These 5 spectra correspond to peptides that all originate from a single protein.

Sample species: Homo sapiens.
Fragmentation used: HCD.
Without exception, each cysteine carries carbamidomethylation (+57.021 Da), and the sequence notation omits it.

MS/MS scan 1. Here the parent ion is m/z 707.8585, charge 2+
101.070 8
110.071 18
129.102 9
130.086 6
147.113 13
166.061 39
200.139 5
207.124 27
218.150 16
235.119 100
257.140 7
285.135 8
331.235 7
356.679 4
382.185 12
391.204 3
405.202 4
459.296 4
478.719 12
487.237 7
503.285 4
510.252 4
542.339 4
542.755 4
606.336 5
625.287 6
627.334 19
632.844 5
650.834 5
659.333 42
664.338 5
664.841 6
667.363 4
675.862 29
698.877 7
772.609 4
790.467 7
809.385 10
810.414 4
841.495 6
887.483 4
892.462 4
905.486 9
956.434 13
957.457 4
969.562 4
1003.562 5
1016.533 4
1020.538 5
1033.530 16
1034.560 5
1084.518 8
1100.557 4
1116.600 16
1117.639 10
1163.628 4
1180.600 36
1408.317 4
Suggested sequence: PHFQDALM[Oxidation]QLAK
Conf.: 99%
Labelled peaks: b2 at 235.119, y11++ at 659.333, y10 at 1180.600, p-CH4SO++ at 675.862, a2 at 207.124, y11-CH4SO++ at 627.334, imm. H at 110.071, y9 at 1033.530, y2 at 218.150, y10-CH4SO at 1116.600, b8 at 956.434, y1 at 147.113, b3 at 382.185, b8++ at 478.719, b7 at 809.385, y1-H2O at 129.102, y8 at 905.486, internal-HF at 285.135, imm. Q at 101.070, y3 at 331.235, internal-HF-CO at 257.140, y1-NH3 at 130.086, y2-H2O at 200.139, y5 at 606.336, b4 at 510.252, y4 at 459.296, b7++ at 405.202, b9++ at 542.755

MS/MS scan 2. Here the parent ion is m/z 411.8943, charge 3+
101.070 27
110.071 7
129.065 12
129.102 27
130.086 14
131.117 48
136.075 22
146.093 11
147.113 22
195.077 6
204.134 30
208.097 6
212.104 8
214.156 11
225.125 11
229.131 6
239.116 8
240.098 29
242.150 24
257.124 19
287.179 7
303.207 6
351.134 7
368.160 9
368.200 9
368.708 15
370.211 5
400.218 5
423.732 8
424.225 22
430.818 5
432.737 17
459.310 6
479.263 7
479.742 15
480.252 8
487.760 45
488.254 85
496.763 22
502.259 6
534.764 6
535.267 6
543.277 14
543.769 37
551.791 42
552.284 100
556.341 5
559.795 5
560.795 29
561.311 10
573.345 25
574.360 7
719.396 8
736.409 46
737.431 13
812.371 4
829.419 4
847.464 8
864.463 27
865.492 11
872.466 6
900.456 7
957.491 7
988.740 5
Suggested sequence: LQQQYNRVGK
Conf.: 99%
Labelled peaks: y9-NH3++ at 552.284, y8-NH3++ at 488.254, y6 at 736.409, y2 at 204.134, y9++ at 560.795, y7 at 864.463, imm. Q at 101.070, y1-H2O at 129.102, y5 at 573.345, b2 at 242.150, y8++ at 496.763, y1 at 147.113, imm. Y at 136.075, y7-NH3++ at 424.225, internal-QQ at 257.124, y7++ at 432.737, y6++ at 368.708, y1-NH3 at 130.086, b2-NH3 at 225.125, a2 at 214.156, b4-H2O at 480.252, y5++ at 287.179, y3 at 303.207, y4 at 459.310, internal-QQ-CO at 229.131, b3 at 370.211

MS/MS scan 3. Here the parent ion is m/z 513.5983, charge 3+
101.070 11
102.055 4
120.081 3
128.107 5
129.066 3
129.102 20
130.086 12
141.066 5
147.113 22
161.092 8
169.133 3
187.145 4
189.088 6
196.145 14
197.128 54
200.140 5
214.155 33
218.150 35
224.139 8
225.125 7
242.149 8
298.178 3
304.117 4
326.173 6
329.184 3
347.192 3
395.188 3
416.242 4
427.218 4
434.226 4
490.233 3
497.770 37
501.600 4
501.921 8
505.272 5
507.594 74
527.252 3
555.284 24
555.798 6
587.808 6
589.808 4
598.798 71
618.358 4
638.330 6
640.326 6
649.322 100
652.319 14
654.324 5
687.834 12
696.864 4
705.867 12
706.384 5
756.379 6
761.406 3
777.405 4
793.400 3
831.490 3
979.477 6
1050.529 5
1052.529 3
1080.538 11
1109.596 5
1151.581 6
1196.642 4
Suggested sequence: QLTSDYGRLASEAK
Conf.: 99%
Labelled peaks: y12++ at 649.322, p-H2O+++ at 507.594, y11++ at 598.798, y9++ at 497.770, y2 at 218.150, a2 at 214.155, y10++ at 555.284, y1 at 147.113, y1-H2O at 129.102, b12-H2O++ at 652.319, y13++ at 705.867, b13-H2O++ at 687.834, y1-NH3 at 130.086, a1 at 101.070, b2 at 242.149, b2-H2O at 224.139, internal-TS-CO at 161.092, b2-NH3 at 225.125, y12-H2O++ at 640.326, internal-TS at 189.088, b3-NH3 at 326.173, y2-H2O at 200.140, y8++ at 416.242, y13-H2O++ at 696.864, imm. E at 102.055, y4 at 434.226, b5-H2O at 527.252, y3-H2O at 329.184, y3 at 347.192

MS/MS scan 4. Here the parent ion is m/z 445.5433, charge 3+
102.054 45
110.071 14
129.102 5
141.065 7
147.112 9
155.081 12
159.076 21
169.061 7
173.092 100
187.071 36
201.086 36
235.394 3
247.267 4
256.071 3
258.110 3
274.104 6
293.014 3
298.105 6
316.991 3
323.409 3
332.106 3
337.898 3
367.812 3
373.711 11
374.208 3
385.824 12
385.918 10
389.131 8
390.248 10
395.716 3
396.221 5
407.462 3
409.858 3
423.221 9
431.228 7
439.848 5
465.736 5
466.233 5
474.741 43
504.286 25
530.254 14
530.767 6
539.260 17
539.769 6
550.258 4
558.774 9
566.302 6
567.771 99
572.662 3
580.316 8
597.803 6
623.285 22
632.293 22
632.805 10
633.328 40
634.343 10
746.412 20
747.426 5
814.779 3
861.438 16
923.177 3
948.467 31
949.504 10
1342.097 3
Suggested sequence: AEGESDLENSRK
Conf.: 99%
Labelled peaks: a2 at 173.092, y10++ at 567.771, imm. E at 102.054, y8++ at 474.741, y5 at 633.328, internal-EG at 187.071, b2 at 201.086, y8 at 948.467, y4 at 504.286, y11-H2O++ at 623.285, y11++ at 632.293, internal-EG-CO at 159.076, y6 at 746.412, y9++ at 539.260, y7 at 861.438, y9-H2O++ at 530.254, y6++ at 373.711, y3 at 390.248, y1 at 147.112, internal-GESD at 389.131, internal-EG-H2O at 169.061, y7++ at 431.228, internal-GES at 274.104, y1-H2O at 129.102, y8-H2O++ at 465.736, internal-ESD at 332.106, b3 at 258.110

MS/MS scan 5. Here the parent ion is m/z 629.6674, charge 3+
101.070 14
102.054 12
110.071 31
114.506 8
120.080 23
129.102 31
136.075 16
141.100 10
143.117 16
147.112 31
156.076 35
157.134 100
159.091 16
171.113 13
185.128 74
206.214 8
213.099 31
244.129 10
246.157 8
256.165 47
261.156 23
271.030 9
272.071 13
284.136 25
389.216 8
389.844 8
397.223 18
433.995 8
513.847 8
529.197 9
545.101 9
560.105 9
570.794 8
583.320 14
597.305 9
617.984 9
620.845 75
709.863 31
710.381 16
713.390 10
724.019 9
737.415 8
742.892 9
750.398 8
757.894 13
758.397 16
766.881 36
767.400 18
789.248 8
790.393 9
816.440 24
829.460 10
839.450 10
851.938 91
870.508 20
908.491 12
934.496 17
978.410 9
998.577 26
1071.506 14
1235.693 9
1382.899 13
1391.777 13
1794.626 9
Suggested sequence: ALAVNPRDPPSWSVLAGH
Conf.: 99%
Labelled peaks: a2 at 157.134, y16++ at 851.938, b2 at 185.128, b3 at 256.165, y14++ at 766.881, y1 at 156.076, y2 at 213.099, imm. H at 110.071, y13++ at 709.863, y3 at 284.136, y4 at 397.223, imm. W at 159.091, internal-AV-CO at 143.117, y6 at 583.320, internal-AV at 171.113, y17++ at 908.491

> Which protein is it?
Talin-1 (TLN1, Q9Y490).